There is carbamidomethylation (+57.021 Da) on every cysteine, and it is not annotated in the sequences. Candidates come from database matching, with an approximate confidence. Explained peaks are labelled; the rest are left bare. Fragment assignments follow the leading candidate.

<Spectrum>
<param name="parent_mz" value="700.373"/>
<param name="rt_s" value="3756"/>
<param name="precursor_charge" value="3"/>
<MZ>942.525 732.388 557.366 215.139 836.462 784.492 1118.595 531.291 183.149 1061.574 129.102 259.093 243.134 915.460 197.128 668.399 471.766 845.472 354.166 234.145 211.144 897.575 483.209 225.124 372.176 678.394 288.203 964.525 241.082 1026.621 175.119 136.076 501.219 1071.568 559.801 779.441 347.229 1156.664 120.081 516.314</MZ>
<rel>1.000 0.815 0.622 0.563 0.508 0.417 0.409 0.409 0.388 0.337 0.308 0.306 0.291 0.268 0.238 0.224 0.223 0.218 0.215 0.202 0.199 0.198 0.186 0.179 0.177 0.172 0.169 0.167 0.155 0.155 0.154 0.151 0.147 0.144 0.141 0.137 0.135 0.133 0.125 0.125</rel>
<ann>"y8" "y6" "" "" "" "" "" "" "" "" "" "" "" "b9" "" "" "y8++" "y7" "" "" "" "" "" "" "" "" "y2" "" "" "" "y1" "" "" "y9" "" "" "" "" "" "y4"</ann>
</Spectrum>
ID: GAEM(+15.99)AKPTLLEPISEVEIR, 90%
Modified residues: oxidation on M4; Calculated mass: 2098.0980 Da; Bond coverage: 8 of 18; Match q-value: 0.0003; Measured neutral mass: 2098.097 Da; Stretches of unproven order: G1-L9, S14-E15, V16-E17

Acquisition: Enzyme: trypsin. For these measurements the instrument was Orbitrap Exploris 480 and fragmentation was done by HCD.